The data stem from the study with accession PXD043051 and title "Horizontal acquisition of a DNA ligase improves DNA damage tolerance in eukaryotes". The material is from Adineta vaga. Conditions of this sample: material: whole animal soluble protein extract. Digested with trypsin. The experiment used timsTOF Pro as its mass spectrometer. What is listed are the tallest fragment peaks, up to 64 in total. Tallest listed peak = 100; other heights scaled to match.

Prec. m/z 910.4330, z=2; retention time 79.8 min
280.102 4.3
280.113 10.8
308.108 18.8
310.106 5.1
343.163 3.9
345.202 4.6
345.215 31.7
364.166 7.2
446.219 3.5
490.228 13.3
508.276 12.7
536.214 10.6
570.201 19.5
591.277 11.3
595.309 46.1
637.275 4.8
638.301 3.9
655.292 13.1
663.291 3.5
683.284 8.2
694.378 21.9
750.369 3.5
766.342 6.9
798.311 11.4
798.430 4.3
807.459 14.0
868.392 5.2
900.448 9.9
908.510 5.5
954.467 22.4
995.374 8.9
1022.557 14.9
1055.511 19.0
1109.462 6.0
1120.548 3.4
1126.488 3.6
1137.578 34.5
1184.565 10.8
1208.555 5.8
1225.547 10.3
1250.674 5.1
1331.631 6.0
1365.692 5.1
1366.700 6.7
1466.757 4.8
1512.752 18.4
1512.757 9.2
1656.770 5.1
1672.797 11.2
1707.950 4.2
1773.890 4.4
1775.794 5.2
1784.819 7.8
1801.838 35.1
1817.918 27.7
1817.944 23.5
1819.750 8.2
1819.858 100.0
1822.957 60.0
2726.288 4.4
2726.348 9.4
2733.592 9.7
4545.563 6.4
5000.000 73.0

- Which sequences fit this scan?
  1. FC[Carbamidomethyl]FDLDNTLVSYPTK (secure)

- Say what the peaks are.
  a2 = 280.113, b2 = 308.108, y3 = 345.215, y4 = 508.276, b4 = 570.201, y5 = 595.309, a5 = 655.292, b5 = 683.284, y6 = 694.378, b6 = 798.311, y7 = 807.459, y8 = 908.510, b8-H2O = 995.374, y9 = 1022.557, b9-NH3 = 1109.462, y10-NH3 = 1120.548, b9 = 1126.488, y10 = 1137.578, b10 = 1225.547, y11 = 1250.674, y12 = 1365.692, y12 13C = 1366.700, y13 = 1512.757, y14 = 1672.797, parent = 1819.858
Probably co-isolated: NLDFFETPNYEYLR, 2+, precursor 910.93. Ions: b3 = 343.163, b4 = 490.228, b6 = 766.342, y7 = 954.467, y8 = 1055.511, y9 = 1184.565, y10 = 1331.631